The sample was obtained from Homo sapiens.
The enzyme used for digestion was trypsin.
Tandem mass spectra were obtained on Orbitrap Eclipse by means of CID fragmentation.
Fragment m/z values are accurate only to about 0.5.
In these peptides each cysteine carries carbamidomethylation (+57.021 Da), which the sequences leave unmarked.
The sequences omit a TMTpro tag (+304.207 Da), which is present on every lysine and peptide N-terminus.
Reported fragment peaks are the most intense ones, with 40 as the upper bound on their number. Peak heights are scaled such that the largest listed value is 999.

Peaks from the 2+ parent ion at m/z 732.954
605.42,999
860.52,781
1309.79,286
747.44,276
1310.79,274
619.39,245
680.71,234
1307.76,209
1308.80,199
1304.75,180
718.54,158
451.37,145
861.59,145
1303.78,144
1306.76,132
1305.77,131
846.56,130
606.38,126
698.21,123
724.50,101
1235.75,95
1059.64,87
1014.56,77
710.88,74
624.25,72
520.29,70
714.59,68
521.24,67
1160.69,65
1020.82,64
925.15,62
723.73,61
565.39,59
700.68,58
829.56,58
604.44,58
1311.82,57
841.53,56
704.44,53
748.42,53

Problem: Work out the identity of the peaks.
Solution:
451.37  y1
605.42  y3
718.54  y4
846.56  y5
1059.64  y7
520.29  b2
619.39  b3
747.44  b4
860.52  b5
1014.56  b7
829.56  y5-NH3
606.38  y3 iso1
748.42  b4 iso1
861.59  b5 iso1

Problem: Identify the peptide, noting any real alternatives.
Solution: TNVQLPGK, probability 99%

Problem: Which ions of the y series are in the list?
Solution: y1, y3, y4, y5 and y7.

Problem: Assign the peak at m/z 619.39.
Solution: What appears at m/z 619.39 is b3, namely the first 3 residues (TNV), charge 1+.